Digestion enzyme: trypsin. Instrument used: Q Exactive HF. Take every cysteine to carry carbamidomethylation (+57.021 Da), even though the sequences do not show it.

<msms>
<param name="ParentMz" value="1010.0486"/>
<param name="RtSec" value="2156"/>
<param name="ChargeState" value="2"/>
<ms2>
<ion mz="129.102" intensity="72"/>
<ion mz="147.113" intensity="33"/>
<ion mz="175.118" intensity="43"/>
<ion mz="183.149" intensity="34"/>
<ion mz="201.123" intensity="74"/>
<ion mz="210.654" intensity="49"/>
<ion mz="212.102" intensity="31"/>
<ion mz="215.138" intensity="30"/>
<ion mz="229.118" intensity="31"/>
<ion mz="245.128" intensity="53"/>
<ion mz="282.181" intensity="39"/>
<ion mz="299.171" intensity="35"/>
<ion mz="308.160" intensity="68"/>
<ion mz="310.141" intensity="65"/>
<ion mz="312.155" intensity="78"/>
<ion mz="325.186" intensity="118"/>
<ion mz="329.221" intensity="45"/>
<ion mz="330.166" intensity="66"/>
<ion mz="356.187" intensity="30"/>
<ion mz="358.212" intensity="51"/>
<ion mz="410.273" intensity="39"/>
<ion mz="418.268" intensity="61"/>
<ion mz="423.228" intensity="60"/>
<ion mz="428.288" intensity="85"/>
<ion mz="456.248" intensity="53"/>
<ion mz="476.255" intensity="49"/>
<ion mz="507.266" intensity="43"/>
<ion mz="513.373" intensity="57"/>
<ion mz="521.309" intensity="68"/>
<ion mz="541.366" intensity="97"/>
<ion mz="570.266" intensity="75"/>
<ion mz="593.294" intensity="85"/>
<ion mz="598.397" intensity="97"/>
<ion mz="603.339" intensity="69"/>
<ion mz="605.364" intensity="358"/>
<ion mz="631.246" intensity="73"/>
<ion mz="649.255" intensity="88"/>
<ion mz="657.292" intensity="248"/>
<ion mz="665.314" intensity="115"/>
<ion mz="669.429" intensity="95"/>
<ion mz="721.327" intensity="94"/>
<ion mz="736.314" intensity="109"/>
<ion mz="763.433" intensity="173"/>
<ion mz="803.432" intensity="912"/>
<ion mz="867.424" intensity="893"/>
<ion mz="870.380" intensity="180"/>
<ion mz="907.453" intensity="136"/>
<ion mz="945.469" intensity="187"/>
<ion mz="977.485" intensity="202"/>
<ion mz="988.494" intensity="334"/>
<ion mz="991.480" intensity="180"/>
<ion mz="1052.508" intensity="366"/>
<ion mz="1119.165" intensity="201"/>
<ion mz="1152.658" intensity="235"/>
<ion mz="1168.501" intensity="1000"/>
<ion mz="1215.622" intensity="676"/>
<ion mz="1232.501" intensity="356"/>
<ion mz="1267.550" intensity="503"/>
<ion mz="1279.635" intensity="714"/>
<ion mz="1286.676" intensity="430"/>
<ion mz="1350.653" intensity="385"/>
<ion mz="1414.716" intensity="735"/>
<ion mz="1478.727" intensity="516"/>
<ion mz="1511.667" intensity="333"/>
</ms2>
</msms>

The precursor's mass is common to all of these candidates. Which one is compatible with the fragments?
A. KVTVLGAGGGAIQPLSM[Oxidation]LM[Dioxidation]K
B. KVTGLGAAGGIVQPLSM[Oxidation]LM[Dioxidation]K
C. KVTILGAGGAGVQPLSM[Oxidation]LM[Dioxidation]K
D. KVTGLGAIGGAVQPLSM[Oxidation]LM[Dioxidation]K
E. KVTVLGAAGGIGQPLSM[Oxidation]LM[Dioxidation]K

Option: E; peptide: KVTVLGAAGGIGQPLSM[Oxidation]LM[Dioxidation]K.

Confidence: 0.90
Matched peaks: y1 (147.113); y2 (310.141); y3 (423.228); y4 (570.266); y5 (657.292); y7 (867.424); y9 (1052.508); y12 (1279.635); y13 (1350.653); y15 (1478.727); b3 (329.221); b4 (428.288); b5 (541.366); b6 (598.397); b7 (669.429); b13 (1152.658); y1-H2O (129.102); y5-CH4SO (593.294); y7-CH4SO (803.432); y8-H2O (977.485); y13-CH4SO (1286.676); b4-H2O (410.273); a5 (513.373); internal IGQ (299.171); internal PLSM[Oxidation]LM[Dioxidation] (721.327)